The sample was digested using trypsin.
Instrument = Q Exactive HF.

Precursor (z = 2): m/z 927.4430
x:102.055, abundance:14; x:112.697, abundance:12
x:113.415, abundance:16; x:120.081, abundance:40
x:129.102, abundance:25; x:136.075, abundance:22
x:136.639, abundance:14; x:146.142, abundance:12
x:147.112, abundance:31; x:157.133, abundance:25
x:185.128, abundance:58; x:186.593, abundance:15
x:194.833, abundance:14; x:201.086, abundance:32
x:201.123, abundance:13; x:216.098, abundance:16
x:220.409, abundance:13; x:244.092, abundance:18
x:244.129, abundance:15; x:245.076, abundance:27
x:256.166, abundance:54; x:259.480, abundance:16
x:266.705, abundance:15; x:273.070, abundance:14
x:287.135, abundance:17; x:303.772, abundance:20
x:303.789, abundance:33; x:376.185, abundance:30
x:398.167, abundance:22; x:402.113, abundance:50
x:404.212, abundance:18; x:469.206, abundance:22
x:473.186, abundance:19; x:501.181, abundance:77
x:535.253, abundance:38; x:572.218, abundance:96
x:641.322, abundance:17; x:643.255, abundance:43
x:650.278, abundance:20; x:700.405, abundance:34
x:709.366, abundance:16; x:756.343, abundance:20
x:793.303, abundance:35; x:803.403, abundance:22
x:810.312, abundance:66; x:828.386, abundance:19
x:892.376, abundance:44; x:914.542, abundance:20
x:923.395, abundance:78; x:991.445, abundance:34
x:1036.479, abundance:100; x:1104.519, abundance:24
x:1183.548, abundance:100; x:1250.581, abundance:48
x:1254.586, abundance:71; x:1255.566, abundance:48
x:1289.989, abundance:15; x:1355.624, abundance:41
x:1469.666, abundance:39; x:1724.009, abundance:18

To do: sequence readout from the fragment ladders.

Precursor (2+) at m/z 927.4430: neutral mass 1852.871 Da.

y ladder as read from the C-terminus, with water plus a proton (19.018) as the base:
y1 147.112: +128.094 = K
y3 404.212: +257.100 = possibly A + W, or C(+57.02) + P, or E + Q (order not shown)
y4 535.253: +131.041 = M
y5 650.278: +115.025 = D
y6 810.312: +160.034 = C(+57.02)
y7 923.395: +113.083 = L/I
y8 1036.479: +113.084 = L/I
y9 1183.548: +147.069 = F
y10 1254.586: +71.038 = A
y11 1355.624: +101.038 = T
y12 1469.666: +114.042 = N
MH+ minus the last y ion: 384.21 = a gap (residues unknown)

b ions, from the N-terminus, starting at a proton (1.007):
b2 185.128: +184.121 = possibly A + L/I (order not shown)
b3 256.166: +71.038 = A

From b 256.166, y 1469.666 and the neutral mass: 129.05 = E

The steps fix <184.121>AENTAFLLC(cam)DM<257.100>K, where a mass stands for residues that they leave open. Each L may be isoleucine.

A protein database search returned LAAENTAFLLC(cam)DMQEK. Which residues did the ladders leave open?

184.121 = LA (calculated 184.121)
257.100 = QE (calculated 257.101)
The whole peptide comes to 1852.870 Da, against 1852.871 measured.

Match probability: 0.99
Interpreted peaks:
ion	m/z
E immonium	102.055
F immonium	120.081
y1-H2O	129.102
y1	147.112
a2	157.133
b2	185.128
int(AE)	201.086
int(NT)	216.098
int(EN)	244.092
b3	256.166
int(NTA)	287.135
y3	404.212
y4	535.253
y5	650.278
y6	810.312
y7	923.395
y8	1036.479
y9	1183.548
y10	1254.586
y11	1355.624
y12	1469.666